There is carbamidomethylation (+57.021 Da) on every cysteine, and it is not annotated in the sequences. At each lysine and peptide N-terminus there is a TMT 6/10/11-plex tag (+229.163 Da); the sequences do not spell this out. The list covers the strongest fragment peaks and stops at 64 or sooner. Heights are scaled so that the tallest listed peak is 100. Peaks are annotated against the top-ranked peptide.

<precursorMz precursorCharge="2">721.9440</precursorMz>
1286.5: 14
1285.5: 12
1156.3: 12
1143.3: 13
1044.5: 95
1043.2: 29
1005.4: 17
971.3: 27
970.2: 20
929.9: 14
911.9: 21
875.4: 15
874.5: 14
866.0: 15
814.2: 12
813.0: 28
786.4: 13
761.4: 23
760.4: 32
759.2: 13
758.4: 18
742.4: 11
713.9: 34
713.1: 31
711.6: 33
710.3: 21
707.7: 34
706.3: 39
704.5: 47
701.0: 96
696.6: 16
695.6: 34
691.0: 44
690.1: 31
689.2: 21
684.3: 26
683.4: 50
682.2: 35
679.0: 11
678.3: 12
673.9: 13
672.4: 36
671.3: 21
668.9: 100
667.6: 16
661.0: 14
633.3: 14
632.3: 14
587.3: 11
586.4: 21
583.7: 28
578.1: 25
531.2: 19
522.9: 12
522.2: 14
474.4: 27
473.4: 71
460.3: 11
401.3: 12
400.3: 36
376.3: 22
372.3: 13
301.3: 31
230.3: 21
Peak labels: y2 473.4, y4 683.4, precursor-NH3 2+ 713.9, b5 760.4, precursor-H2O 2+ 713.1, y2 iso1 474.4, y4 iso1 684.3, y1 376.3, y3 586.4, b3 531.2, b4 632.3, b2 460.3, y3 iso1 587.3, b5-H2O 742.4
Candidates, best first:
* MVATQPIPK | good, 90%
Modified residues: only the fixed ones; Chemical formula: C60[13C]8H117N13[15N]2O16S; Calculated mass: 1441.8733 Da; Explained intensity: 23%; Bond coverage: 7 of 8; Protein: N-lysine methyltransferase SETD6 (SETD6, Q8TBK2); Protein's organism: Homo sapiens; Neutral mass: 1441.873 Da; Residues the ladder does not order: M1-V2

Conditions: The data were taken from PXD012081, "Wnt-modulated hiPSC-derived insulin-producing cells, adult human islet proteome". Organism: Homo sapiens. Digested with trypsin. Fragmentation: CID; instrument: Orbitrap Fusion. Fragment masses are of low resolution, good to about 0.5 m/z.